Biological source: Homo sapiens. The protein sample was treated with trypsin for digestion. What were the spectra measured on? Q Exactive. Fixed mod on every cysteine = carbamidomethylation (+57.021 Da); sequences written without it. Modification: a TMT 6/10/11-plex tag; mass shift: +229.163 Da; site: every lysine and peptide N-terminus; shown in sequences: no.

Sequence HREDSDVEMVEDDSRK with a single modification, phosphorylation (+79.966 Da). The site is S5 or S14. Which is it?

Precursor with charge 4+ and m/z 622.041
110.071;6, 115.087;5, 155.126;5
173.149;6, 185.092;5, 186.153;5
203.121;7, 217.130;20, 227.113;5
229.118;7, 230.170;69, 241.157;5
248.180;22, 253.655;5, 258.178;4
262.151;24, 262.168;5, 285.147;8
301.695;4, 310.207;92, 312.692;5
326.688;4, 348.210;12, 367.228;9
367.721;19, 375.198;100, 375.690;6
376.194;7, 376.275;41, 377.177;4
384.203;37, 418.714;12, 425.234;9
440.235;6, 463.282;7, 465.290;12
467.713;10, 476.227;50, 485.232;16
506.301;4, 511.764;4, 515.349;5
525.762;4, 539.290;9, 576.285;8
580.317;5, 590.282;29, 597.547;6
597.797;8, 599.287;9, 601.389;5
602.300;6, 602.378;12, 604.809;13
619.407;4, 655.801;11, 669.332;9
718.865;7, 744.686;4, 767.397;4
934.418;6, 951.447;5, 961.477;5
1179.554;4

S5 fits y(3)^2+ at 310.207, y(4)^2+ at 367.721 and y(8)^2+ at 604.809; the alternative, S14, fails to. Assigned site S5: HREDS(ph)DVEMVEDDSRK.

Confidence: 99%
Peaks accounted for: 376.275 = y(1) | 619.407 = y(3) | 310.207 = y(3)^2+ | 367.721 = y(4)^2+ | 425.234 = y(5)^2+ | 539.290 = y(7)^2+ | 604.809 = y(8)^2+ | 669.332 = y(9)^2+ | 718.865 = y(10)^2+ | 367.228 = b(1) | 262.168 = b(2)^2+ | 326.688 = b(3)^2+ | 767.397 = b(4) | 384.203 = b(4)^2+ | 515.349 = y(2)-17 | 258.178 = y(2)-17^2+ | 602.378 = y(3)-17 | 301.695 = y(3)-17^2+ | 961.477 = y(6)-17 | 506.301 = b(2)-17 | 253.655 = b(2)-17^2+ | 375.198 = b(4)-18^2+ | 375.690 = b(4)-17^2+ | 418.714 = b(5)-98^2+ | 951.447 = b(6)-98 | 476.227 = b(6)-98^2+ | 525.762 = b(7)-98^2+ | 1179.554 = b(8)-98 | 590.282 = b(8)-98^2+ | 655.801 = b(9)-98^2+ | 597.547 = precursor-98^4+ | 229.118 = VE internal | 110.071 = immonium H | 230.170 = whole tag | 597.797 = precursor-98^4+ isotope